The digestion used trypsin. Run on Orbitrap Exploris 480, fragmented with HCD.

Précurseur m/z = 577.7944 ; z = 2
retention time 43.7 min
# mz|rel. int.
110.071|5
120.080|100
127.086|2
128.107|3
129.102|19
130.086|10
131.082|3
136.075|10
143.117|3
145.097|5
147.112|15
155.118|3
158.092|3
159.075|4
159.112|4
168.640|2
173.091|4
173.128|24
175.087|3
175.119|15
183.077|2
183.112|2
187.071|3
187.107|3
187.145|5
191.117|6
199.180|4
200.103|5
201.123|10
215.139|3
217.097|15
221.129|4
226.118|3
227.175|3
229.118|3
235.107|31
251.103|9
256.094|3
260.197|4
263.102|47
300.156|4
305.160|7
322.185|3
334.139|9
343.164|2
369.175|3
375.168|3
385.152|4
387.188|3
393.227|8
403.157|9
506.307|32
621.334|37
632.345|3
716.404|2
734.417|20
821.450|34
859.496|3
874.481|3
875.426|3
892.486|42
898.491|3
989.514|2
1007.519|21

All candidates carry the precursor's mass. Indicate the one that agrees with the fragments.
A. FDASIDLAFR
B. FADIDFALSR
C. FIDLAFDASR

The answer is A.

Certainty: confident, 99%
Marked peaks:
* 175.119 = y1 +R
* 322.185 = y2 +F
* 393.227 = y3 +A
* 506.307 = y4 +L
* 621.334 = y5 +D
* 734.417 = y6 +I
* 821.450 = y7 +S
* 892.486 = y8 +A
* 1007.519 = y9 +D
* 263.102 = b2 +FD
* 334.139 = b3 +A
* 158.092 = y1-NH3
* 305.160 = y2-NH3
* 716.404 = y6-H2O
* 874.481 = y8-H2O
* 403.157 = b4-H2O
* 235.107 = a2
* 131.082 = internal-AS-CO
* 159.075 = internal-AS
* 173.128 = internal-SI-CO
* 183.112 = internal-SI-H2O
* 187.071 = internal-DA
* 201.123 = internal-SI
* 229.118 = internal-ID
* 300.156 = internal-DLA
* 387.188 = internal-DASI
* 120.080 = imm. F